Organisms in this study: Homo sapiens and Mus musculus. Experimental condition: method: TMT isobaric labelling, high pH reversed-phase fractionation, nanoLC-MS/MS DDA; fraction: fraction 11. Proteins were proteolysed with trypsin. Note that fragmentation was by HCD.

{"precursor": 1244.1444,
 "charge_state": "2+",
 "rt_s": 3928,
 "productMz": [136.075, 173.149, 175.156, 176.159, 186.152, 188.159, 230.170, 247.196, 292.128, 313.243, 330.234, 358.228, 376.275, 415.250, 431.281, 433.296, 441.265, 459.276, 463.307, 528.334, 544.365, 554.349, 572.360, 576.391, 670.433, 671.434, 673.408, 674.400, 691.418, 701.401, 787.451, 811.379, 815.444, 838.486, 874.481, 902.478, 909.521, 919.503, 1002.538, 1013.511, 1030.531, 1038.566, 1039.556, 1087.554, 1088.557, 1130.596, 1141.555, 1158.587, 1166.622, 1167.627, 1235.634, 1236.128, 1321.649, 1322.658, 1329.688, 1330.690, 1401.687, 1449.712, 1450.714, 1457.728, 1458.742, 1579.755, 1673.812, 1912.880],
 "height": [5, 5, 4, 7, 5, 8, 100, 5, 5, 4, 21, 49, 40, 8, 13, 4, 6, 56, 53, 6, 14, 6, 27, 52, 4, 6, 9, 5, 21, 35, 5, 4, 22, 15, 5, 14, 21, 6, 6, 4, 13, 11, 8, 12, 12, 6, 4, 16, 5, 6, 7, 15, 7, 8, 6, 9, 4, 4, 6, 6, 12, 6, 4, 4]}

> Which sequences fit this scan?
* [TMT6plex]-QTIENSQGAYQEAFDISK[TMT6plex] | 0.99

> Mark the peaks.
136.08 Imm-Y | 230.17 tag ion | 292.13 YQ internal | 330.23 a1 | 358.23 b1 | 376.28 y1 | 431.28 a2 | 441.27 b2-H2O | 459.28 b2 | 463.31 y2 | 544.37 a3 | 554.35 b3-H2O | 572.36 b3 | 576.39 y3 | 673.41 y4-H2O | 691.42 y4 | 701.40 b4 | 787.45 a5 | 815.44 b5 | 838.49 y5 | 874.48 a6 | 902.48 b6 | 909.52 y6 | 1002.54 a7 | 1013.51 b7-NH3 | 1030.53 b7 | 1038.57 y7 | 1087.55 b8 | 1088.56 b8+i | 1130.60 a9 | 1158.59 b9 | 1166.62 y8 | 1167.63 y8+i | 1235.63 p-NH3²⁺ | 1236.13 p-NH3²⁺+i | 1321.65 b10 | 1322.66 b10+i | 1329.69 y9 | 1330.69 y9+i | 1449.71 b11 | 1450.71 b11+i

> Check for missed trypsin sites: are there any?
No.

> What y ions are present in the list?
y1, y2, y3, y4, y5, y6, y7, y8 and y9.

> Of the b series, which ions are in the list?
b1, b2, b3, b4, b5, b6, b7, b8, b9, b10 and b11.